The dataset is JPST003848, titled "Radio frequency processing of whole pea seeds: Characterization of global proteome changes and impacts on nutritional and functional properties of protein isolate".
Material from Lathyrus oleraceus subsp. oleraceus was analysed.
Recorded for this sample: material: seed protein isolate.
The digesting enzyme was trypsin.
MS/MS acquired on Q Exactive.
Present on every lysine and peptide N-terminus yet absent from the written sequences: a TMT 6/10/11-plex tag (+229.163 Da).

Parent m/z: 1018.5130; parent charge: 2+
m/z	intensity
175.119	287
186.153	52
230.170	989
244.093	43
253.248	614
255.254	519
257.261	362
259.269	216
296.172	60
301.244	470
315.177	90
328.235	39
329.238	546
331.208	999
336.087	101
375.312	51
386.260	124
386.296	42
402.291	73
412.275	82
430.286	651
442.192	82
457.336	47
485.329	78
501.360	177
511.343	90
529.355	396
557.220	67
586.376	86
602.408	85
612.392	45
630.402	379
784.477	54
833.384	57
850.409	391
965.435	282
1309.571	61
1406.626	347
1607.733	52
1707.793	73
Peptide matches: {"VTVTPGATDDQIM(diox)DGVR": "85%"}
Calculated monoisotopic mass: 2035.0095 Da
Precursor error: +1.0 ppm
Matched intensity: 74%
Bonds covered: 10 of 16
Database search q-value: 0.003
Stretches of unproven order: A7-D9, Q11-D14, G15-V16
Ions assigned: y1 = 175.119, intact tag = 230.170, internal DQ = 244.093, a1 = 301.244, b1 = 329.238, y3 = 331.208, internal M(diox)DG = 336.087, a2 = 402.291, b2-H2O = 412.275, b2 = 430.286, internal PGATD = 442.192, a3 = 501.360, b3-H2O = 511.343, b3 = 529.355, internal PGATDD = 557.220, a4 = 602.408, b4-H2O = 612.392, b4 = 630.402, b6 = 784.477, y7-NH3 = 833.384, y7 = 850.409, y8 = 965.435, y12 = 1309.571, y13 = 1406.626, y16 = 1707.793